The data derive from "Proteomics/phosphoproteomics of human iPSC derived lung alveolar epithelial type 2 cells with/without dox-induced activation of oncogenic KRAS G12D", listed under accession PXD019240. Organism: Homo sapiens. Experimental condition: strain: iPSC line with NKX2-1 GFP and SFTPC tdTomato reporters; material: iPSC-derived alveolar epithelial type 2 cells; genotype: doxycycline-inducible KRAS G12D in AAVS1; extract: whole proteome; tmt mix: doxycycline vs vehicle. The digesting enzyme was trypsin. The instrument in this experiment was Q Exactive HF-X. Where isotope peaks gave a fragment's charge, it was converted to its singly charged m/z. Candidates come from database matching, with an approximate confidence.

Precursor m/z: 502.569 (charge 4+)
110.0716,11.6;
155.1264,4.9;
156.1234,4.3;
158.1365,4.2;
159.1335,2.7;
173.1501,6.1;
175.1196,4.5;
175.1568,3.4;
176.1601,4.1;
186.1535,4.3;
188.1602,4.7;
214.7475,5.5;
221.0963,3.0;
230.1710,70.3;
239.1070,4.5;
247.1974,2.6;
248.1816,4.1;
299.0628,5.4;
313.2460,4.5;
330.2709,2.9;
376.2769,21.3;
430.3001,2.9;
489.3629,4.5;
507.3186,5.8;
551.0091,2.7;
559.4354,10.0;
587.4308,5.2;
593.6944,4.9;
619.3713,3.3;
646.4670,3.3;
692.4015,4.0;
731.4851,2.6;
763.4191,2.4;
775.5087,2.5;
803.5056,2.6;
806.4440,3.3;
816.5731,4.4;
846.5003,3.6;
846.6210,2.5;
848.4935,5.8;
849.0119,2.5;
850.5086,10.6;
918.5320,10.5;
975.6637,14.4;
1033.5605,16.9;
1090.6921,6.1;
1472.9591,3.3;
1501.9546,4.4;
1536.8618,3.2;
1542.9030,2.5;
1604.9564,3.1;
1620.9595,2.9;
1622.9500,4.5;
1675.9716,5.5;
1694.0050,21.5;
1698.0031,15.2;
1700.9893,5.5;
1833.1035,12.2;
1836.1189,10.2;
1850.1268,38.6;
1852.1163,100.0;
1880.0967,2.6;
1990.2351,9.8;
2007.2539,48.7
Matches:
- [TMT6plex]-K[TMT6plex]SGLK[TMT6plex]NGQMK[TMT6plex]: fairly high
Calculated monoisotopic mass: 2006.2482 Da
Share of listed intensity explained: 29%
Source protein: Enhancer of mRNA-decapping protein 3 (EDC3, Q96F86)
Residues: 176-185
Taxon: Homo sapiens
Measured neutral mass: 2006.247 Da
Stretches of unproven order: S2-G3, L4-K5, G7-Q8
Peak assignments:
230.17: cleaved tag
376.28: y1
507.32: y2
559.44: a1
587.43: b1
646.47: a2
692.40: y4
731.49: b3
806.44: y5
2007.25: prec